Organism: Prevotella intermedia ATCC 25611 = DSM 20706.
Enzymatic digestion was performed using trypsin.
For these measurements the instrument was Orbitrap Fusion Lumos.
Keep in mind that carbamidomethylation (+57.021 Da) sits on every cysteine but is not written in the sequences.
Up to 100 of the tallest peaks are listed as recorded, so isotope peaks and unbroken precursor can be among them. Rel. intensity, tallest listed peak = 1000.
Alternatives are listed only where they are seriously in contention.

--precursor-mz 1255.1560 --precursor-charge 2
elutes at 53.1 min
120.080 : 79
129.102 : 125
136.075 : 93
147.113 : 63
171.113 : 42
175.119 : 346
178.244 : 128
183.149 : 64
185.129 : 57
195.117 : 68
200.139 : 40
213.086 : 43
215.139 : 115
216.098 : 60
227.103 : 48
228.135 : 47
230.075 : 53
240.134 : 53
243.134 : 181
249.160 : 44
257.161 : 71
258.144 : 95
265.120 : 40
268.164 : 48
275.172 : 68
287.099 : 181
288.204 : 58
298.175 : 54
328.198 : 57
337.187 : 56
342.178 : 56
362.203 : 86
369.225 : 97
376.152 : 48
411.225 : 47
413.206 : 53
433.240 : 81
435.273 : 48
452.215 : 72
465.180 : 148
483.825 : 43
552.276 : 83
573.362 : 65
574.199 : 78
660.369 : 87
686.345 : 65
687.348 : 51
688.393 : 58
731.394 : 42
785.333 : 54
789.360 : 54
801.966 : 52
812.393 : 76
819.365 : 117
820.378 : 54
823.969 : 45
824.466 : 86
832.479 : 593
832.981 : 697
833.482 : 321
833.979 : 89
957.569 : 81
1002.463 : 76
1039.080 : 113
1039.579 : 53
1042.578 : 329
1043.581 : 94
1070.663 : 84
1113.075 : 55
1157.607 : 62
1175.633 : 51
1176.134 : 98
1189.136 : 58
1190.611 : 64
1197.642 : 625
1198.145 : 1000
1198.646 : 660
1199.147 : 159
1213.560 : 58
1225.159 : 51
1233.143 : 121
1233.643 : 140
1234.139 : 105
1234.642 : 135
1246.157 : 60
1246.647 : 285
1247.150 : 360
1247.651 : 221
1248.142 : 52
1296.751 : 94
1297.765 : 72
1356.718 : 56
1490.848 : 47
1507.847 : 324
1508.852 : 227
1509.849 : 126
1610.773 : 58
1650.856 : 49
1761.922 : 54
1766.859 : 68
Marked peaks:
120.080  immonium F
175.119  y1
287.099  b3
288.204  y2
298.175  int PTV
328.198  y3-NH3
411.225  int PEIA
413.206  int PTVD
812.393  b15++
823.969  y15-NH3++
824.466  y15-NH3++ M+1
832.479  y15++
832.981  y15++ M+1
833.482  y15++ M+2
833.979  y15++ M+3
957.569  y9
1002.463  b9
1070.663  y10
1189.136  y22-NH3++
1197.642  y22++
1198.145  y22++ M+1
1198.646  y22++ M+2
1199.147  y22++ M+3
1213.560  b11
1246.157  p-H2O++
1246.647  p-NH3++
1247.150  p-NH3++ M+1
1247.651  p-NH3++ M+2
1248.142  p-NH3++ M+3
1296.751  y12
1297.765  y12 M+1
1507.847  y14
1508.852  y14 M+1
1509.849  y14 M+2
Putative IDs:
1) DGNFPTVDRPNPEIAE(+14.02)ALTLGLR (85%)
Modified residues: methylation on E16
Bonds covered: 10 of 22
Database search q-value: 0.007
Observed mass: 2508.297 Da